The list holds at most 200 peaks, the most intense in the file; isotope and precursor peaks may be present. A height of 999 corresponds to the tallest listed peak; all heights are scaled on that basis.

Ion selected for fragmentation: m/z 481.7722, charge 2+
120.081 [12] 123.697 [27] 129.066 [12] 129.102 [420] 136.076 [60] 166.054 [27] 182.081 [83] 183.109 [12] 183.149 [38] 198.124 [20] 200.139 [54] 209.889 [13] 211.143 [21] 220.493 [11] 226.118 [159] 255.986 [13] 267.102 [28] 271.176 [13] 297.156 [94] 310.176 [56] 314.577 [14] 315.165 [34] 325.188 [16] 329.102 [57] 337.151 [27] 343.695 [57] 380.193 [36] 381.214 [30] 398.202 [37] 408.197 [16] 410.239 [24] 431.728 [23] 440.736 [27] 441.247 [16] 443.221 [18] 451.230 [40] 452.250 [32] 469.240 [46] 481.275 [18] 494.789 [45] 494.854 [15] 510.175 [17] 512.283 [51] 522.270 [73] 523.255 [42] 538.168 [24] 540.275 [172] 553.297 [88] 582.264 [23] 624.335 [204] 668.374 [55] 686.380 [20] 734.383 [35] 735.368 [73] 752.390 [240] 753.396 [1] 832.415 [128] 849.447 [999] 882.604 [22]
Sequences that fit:
1. IPQATAAKY: almost certain, 99%
Elemental formula: C44H71N11O13; Calculated monoisotopic mass: 961.5233 Da; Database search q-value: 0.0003; Source protein: Centrosomal protein POC5 (POC5, Q8NA72); Neutral mass: 961.530 Da
Annotated peaks: 849.447 -> y8 | 752.390 -> y7 | 624.335 -> y6 | 540.275 -> internal-PQATAA | 226.118 -> internal-PQ | 832.415 -> y8-NH3 | 297.156 -> internal-PQA | 553.297 -> y5 | 182.081 -> y1 | 735.368 -> y7-NH3 | 136.076 -> immonium Y | 310.176 -> y2 | 200.139 -> internal-AK | 469.240 -> internal-PQATA | 183.149 -> a2 | 398.202 -> internal-PQAT | 734.383 -> y7-H2O | 315.165 -> internal-ATAA | 452.250 -> y4 | 381.214 -> y3 | 410.239 -> b4 | 211.143 -> b2 | 198.124 -> internal-PQ-CO | 271.176 -> internal-AAK | 753.396 -> y7+i

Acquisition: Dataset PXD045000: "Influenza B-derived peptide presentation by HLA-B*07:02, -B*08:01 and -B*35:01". Species of origin: Homo sapiens. Recorded for this sample: strain: C1R.B*35:01; material: B-lymphoblastoid cells; genotype: transfected with HLA-B*35:01; treatment: uninfected; extract: HLA class I peptides immunopurified with W6/32 antibody; fraction: pool 8. Was there a digestion step? No, the peptides were measured without protease treatment. The instrument was Q Exactive.